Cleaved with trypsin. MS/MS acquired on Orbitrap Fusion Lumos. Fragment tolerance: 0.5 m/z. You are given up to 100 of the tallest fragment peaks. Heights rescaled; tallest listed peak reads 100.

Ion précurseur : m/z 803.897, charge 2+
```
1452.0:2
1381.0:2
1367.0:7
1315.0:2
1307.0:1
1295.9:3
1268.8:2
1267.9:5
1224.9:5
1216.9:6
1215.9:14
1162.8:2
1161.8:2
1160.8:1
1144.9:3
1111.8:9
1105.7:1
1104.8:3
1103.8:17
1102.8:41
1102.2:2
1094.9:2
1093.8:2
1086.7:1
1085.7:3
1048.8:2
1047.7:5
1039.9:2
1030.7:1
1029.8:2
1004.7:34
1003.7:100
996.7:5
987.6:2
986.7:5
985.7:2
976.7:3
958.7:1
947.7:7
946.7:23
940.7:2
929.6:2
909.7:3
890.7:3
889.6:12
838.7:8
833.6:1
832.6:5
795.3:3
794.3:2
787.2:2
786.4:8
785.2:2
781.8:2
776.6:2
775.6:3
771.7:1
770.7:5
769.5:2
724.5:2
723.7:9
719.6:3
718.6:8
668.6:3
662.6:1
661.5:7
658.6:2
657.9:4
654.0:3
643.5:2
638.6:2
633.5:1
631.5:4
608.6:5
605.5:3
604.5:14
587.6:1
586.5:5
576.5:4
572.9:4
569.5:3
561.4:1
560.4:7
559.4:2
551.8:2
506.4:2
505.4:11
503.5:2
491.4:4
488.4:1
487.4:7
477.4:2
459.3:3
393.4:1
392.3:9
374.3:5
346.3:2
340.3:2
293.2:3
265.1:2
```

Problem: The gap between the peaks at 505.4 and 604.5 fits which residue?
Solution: Observed 99.1, residue mass 99.1, matched to valine (V).

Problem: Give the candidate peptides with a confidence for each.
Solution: EYVIVGGGNSAGYLAH (confidence 99%)

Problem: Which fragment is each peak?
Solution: b2 (293.2) | b3 (392.3) | b3 13C (393.4) | a4 (477.4) | b4-18 (487.4) | b4-18 13C (488.4) | y4 (503.5) | b4 (505.4) | b4 13C (506.4) | y5 (560.4) | y5 13C (561.4) | a5 (576.5) | b5-18 (586.5) | b5-18 13C (587.6) | b5 (604.5) | b5 13C (605.5) | y13(2+) (608.6) | y6 (631.5) | b6-18 (643.5) | b6 (661.5) | b6 13C (662.6) | b7 or y7 (718.6) | b8 (775.6) | b8 13C (776.6) | y8 (832.6) | y8 13C (833.6) | y9 or b9 (889.6) | y10 (946.7) | y10 13C (947.7) | b10 (976.7) | y11-18 (985.7) | y11-17 (986.7) | y11-17 13C (987.6) | y11 (1003.7) | y11 13C (1004.7) | b11-18 (1029.8) | b11 (1047.7) | b11 13C (1048.8) | y12-17 (1085.7) | y12 (1102.8) | y12 13C (1103.8) | y13 (1215.9) | y13 13C (1216.9) | b13 (1267.9) | b13 13C (1268.8) | y14 (1315.0) | b14 (1381.0)

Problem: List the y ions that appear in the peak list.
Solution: y4, y5, y6, y8, y10, y11, y12, y13 and y14.

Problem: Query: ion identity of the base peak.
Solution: Peak at m/z 1003.7, assigned y11: the last 11 residues (GGGNSAGYLAH), charge 1+.

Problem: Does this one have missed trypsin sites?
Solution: It has none.

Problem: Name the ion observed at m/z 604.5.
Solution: For m/z 604.5, the assignment is b5: the first 5 residues (EYVIV), charge 1+.